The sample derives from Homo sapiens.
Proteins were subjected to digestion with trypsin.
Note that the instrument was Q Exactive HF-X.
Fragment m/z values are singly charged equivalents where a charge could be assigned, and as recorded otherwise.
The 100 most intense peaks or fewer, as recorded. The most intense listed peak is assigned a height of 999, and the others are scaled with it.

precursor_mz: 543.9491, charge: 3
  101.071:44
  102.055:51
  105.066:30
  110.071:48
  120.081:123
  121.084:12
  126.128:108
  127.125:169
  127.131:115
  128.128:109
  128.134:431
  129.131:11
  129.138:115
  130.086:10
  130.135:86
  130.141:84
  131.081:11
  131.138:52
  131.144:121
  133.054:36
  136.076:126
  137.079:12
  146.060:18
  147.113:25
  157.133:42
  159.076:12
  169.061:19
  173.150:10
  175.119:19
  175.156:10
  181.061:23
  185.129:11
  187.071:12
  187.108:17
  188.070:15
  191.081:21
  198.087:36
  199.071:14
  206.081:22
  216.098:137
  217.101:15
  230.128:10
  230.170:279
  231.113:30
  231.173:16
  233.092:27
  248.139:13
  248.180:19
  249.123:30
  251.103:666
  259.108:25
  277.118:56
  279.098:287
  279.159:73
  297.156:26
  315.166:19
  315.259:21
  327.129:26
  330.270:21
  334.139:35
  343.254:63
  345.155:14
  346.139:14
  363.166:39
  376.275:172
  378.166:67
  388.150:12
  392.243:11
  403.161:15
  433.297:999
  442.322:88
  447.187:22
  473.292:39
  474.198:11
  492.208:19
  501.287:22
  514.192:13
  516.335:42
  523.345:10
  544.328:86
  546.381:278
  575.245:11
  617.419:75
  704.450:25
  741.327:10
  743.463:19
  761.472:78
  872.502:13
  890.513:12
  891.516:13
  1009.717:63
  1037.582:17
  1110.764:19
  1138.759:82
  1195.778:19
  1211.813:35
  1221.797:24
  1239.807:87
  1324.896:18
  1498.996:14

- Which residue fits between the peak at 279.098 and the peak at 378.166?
  With a residue mass of 99.068, valine (V) matches the gap of 99.068.

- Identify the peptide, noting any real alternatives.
  DYVSQFEGSALGK(+229.16)
Posterior probability: 99%
Could also be: -

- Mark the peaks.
  101.071 (imm(Q)), 102.055 (imm(E)), 120.081 (imm(F)), 121.084 (imm(F) iso1), 126.128 (reporter ion), 127.125 (reporter ion), 127.131 (reporter ion), 128.128 (reporter ion), 128.134 (reporter ion), 129.131 (reporter ion), 129.138 (reporter ion), 130.135 (reporter ion), 130.141 (reporter ion), 131.081 (internal SA-CO), 131.138 (reporter ion), 131.144 (reporter ion), 136.076 (imm(Y)), 137.079 (imm(Y) iso1), 157.133 (internal AL-CO), 159.076 (internal SA), 169.061 (internal EG-H2O), 185.129 (internal AL), 187.071 (internal EG), 187.108 (internal VS), 198.087 (internal SQ-H2O), 216.098 (internal SQ), 217.101 (internal SQ iso1), 230.170 (intact tag), 231.173 (intact tag iso1), 249.123 (internal FE-CO), 251.103 (a2), 259.108 (internal FE-H2O), 277.118 (internal FE), 279.098 (b2), 297.156 (internal VSQ-H2O), 315.166 (internal VSQ), 334.139 (internal FEG), 345.155 (internal SQF-H2O), 363.166 (internal SQF), 376.275 (y1), 378.166 (b3), 433.297 (y2), 447.187 (b4-H2O), 492.208 (internal SQFE), 546.381 (y3), 575.245 (b5-H2O), 617.419 (y4), 704.450 (y5), 743.463 (y6-H2O), 761.472 (y6), 872.502 (y7-H2O), 890.513 (y7), 891.516 (y7 iso1), 1037.582 (y8)

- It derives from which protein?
  Apolipoprotein A-I (APOA1, P02647), residues 52 to 64.

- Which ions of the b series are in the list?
  b2 and b3.

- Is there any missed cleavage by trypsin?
  None present.

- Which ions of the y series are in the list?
  y1, y2, y3, y4, y5, y6, y7 and y8.